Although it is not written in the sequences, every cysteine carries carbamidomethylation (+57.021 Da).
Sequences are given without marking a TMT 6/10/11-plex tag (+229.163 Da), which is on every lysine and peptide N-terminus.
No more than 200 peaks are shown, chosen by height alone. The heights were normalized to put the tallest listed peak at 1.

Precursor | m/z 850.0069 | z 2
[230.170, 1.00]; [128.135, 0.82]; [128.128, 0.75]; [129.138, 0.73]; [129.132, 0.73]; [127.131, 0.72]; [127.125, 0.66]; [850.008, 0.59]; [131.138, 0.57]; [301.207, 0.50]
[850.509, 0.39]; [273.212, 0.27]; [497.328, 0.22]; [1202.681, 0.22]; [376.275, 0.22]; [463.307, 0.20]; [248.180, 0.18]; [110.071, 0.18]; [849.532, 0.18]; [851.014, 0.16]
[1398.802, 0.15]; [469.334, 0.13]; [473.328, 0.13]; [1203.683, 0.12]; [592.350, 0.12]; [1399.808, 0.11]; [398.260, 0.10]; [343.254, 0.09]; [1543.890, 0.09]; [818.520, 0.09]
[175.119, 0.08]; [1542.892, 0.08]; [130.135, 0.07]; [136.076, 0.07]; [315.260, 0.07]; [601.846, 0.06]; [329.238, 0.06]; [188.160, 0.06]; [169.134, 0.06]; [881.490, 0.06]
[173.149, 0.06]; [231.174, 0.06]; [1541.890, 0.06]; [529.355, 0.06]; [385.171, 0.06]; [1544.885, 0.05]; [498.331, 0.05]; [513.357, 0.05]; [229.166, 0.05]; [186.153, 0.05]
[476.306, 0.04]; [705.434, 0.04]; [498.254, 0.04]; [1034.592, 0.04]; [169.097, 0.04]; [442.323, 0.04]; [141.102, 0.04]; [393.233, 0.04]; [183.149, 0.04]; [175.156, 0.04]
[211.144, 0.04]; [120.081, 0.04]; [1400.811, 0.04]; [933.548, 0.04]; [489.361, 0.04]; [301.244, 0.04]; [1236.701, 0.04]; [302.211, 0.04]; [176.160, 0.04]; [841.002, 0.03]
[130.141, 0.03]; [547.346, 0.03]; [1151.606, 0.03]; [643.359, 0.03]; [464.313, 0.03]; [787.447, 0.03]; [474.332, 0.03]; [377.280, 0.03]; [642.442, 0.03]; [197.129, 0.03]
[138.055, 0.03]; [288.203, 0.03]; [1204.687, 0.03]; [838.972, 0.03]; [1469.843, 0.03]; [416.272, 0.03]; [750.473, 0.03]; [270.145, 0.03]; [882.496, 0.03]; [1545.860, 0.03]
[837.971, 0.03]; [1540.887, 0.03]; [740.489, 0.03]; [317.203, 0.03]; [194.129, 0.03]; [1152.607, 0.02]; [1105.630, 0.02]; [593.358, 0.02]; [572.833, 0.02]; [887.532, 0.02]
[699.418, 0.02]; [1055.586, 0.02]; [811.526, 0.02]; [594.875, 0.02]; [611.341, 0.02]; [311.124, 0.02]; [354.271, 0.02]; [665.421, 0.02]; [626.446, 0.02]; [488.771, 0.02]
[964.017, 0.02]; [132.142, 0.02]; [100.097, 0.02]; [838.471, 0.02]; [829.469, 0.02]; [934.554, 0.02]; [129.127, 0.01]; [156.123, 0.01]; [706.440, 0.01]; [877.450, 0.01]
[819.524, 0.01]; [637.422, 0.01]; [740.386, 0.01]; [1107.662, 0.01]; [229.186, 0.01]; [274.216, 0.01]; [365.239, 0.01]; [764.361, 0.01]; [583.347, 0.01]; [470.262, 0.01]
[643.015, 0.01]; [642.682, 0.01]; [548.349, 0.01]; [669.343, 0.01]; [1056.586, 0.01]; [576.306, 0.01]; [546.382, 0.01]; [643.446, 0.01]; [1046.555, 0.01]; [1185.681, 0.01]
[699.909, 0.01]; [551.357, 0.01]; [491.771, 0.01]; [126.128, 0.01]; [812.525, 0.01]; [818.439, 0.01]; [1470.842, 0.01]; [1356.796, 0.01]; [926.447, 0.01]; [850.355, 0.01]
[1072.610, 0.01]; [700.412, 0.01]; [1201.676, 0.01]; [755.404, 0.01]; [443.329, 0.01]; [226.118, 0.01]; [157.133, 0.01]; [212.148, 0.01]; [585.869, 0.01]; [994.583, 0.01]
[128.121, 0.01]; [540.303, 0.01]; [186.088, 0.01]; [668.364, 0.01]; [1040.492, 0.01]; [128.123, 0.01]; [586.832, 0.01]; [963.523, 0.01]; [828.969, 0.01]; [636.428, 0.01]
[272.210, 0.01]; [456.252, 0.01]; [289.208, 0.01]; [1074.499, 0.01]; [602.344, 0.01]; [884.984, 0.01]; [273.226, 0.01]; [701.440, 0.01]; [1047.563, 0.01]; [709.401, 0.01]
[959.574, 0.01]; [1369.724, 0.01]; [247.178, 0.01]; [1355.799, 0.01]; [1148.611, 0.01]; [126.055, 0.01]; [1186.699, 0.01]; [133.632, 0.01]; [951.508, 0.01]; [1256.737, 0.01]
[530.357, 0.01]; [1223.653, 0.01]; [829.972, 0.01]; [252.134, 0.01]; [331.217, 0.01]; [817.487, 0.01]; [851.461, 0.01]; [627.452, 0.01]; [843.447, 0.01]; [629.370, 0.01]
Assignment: APVPATDLLESK - 0.99
Monoisotopic mass: 1697.9969 Da; Error: +1.4 ppm; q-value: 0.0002; From protein: Plectin b (plecb, A0A669E617); Location: 4002-4013; Measured neutral mass: 1697.999 Da; Order not shown by the fragments: none
Interpreted peaks: y1 (376.275), y2 (463.307), y3 (592.350), y4 (705.434), y5 (818.520), y6 (933.548), y7 (1034.592), y8 (1105.630), y9 (1202.681), y9^2+ (601.846), y11 (1398.802), y11^2+ (699.909), b1 (301.207), b2 (398.260), b3 (497.328), b5 (665.421), b7 (881.490), b8 (994.583), b9 (1107.662), b10 (1236.701), a1 (273.212), a3 (469.334), a5 (637.422), precursor-H2O^2+ (841.002), precursor^2+ (850.008), internal-PAT-H2O (252.134), internal-PAT (270.145), internal-PATD (385.171), internal-PATDL (498.254), internal-PATDLL (611.341), intact tag (230.170), reporter ion (126.128), reporter ion (127.125), reporter ion (127.131), reporter ion (128.121), reporter ion (128.123), reporter ion (128.128), reporter ion (128.135), reporter ion (129.127), reporter ion (129.132), reporter ion (129.138), reporter ion (130.135), reporter ion (130.141), reporter ion (131.138), reporter ion isotope (132.142), intact tag isotope (231.174), a1 isotope (274.216), b1 isotope (302.211), y1 isotope (377.280), y2 isotope (464.313), b3 isotope (498.331), y3 isotope (593.358), y9^2+ isotope (602.344), y11^2+ isotope (700.412), y4 isotope (706.440), y5 isotope (819.524), precursor^2+ isotope (850.509), precursor^2+ 2nd isotope (851.014), b7 isotope (882.496), y6 isotope (934.554), y9 isotope (1203.683), y9 2nd isotope (1204.687), y11 isotope (1399.808), y11 2nd isotope (1400.811)

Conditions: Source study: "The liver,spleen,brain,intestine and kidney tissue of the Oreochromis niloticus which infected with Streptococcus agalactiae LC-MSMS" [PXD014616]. The material is from Oreochromis niloticus niloticus. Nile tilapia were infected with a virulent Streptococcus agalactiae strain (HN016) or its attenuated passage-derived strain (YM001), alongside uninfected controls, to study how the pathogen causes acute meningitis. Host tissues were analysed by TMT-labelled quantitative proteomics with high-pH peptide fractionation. Recorded for this sample: fraction: 10. The proteins were cleaved with trypsin. For these measurements the instrument was Q Exactive and fragmentation was done by HCD.